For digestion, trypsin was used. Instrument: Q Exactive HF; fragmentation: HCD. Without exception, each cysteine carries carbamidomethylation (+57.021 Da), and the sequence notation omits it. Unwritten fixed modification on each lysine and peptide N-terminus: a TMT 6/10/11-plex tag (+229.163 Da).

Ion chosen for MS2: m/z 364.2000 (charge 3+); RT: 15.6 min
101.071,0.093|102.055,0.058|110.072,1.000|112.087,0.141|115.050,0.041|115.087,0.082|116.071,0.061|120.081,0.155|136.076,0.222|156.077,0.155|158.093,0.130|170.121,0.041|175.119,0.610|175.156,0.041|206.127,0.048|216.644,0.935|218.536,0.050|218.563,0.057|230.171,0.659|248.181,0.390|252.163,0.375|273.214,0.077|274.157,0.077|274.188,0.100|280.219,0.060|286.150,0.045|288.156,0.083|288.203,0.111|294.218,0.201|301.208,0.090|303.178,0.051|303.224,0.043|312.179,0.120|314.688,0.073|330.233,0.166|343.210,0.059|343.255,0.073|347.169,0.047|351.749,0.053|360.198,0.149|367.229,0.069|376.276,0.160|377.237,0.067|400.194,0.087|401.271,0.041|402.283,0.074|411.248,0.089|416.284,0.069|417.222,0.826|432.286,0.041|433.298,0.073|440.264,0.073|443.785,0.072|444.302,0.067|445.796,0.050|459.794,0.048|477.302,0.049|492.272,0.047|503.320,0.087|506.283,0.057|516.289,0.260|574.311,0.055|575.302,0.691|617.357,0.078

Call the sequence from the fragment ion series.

Neutral precursor mass: 1089.578 Da, from m/z 364.2000 at charge 3+.

We read the y series from the C-terminus, starting from water plus a proton (19.018):
y1 175.119: +156.101 = R
y2 303.178: +128.059 = Q
y3 360.198: +57.020 = G
y4 417.222: +57.024 = G
y5 516.289: +99.067 = V
Gap between the last y ion and the whole peptide (MH+): 574.30 = a gap (residues unknown)

Sequence with mass gaps: <574.30>VGGQR.

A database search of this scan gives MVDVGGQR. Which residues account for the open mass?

574.30 Da is [TMT6plex]-MVD, whose residues add up to 574.299.
Peptide mass: 1089.580 Da (calculated).

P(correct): 90%
What each peak is:
m/z 175.12: y1
m/z 303.18: y2
m/z 360.20: y3
m/z 417.22: y4
m/z 516.29: y5
m/z 575.30: b3
m/z 158.09: y1-NH3
m/z 286.15: y2-NH3
m/z 400.19: y4-NH3
m/z 432.29: a2
m/z 101.07: Imm-Q
m/z 112.09: Imm-R-NH3
m/z 230.17: tag ion